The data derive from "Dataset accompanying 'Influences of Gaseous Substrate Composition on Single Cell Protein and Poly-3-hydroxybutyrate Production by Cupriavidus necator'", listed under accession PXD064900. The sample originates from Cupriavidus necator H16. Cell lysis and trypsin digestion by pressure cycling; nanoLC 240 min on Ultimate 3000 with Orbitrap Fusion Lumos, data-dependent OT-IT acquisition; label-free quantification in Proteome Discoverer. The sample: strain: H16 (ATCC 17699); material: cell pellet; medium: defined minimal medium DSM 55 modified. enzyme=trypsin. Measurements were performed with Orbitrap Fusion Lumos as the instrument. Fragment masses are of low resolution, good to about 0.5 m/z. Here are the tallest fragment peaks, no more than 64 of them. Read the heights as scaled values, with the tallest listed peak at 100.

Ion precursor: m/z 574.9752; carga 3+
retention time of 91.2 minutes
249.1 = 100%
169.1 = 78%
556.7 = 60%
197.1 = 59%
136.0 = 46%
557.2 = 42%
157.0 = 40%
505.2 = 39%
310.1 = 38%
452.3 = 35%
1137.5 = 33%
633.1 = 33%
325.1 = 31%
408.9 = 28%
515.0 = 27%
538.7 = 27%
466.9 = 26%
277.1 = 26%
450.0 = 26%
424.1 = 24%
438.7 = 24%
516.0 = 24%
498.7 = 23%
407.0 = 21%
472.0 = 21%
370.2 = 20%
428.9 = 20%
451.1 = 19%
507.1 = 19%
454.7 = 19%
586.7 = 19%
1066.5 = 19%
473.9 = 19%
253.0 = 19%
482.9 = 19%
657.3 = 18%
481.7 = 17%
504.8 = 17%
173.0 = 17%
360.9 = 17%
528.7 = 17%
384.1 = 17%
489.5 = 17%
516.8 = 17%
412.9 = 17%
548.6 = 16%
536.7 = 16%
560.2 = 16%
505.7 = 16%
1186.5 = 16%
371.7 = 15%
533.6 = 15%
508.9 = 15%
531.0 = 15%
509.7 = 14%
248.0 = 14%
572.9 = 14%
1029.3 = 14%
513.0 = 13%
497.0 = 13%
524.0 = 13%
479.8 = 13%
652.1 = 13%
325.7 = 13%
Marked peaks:
m/z 248.0: y2+ +TK
m/z 505.2: y5+ +GVT
m/z 253.0: y5++
m/z 633.1: y6+ +Q
m/z 1066.5: y10+
m/z 533.6: y10++
m/z 1137.5: y11+ +A
m/z 277.1: b2+ +YL
m/z 657.3: b6+
m/z 536.7: b10-H2O++
m/z 249.1: a2+
m/z 136.0: immonium Y
Rank 1: YLPVLAATNM(+15.99)QGVTTK
Probability: 90%
PTMs: oxidation on M10 | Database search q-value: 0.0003 | Protein's organism: Cupriavidus necator